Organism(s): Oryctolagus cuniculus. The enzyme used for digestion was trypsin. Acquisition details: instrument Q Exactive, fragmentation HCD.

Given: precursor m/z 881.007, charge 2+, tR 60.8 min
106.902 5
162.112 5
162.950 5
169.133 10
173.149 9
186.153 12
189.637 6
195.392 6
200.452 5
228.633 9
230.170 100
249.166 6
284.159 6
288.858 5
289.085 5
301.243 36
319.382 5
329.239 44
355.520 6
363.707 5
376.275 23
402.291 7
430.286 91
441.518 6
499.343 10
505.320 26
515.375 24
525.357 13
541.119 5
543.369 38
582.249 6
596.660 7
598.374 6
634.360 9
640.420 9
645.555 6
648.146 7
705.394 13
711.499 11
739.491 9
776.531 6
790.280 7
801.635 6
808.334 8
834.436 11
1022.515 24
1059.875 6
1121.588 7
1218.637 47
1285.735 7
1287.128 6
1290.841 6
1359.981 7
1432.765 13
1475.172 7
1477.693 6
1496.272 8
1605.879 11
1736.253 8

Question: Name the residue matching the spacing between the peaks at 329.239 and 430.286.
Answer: The gap is 101.047, which matches threonine (T), residue mass 101.048.

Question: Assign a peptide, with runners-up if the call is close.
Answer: [TMT6plex]-VTLPVSTEAEEK[TMT6plex] 0.99

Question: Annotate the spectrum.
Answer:
- y1, 376.275
- y2, 505.320
- y3, 634.360
- y4, 705.394
- y5, 834.436
- y7, 1022.515
- y8, 1121.588
- y9, 1218.637
- y11, 1432.765
- b1, 329.239
- b2, 430.286
- b3, 543.369
- b4, 640.420
- b5, 739.491
- b3-H2O, 525.357
- a1, 301.243
- a2, 402.291
- a3, 515.375
- a5, 711.499
- internal-PVS, 284.159
- intact tag, 230.170

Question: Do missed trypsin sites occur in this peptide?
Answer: Missed cleavages: none.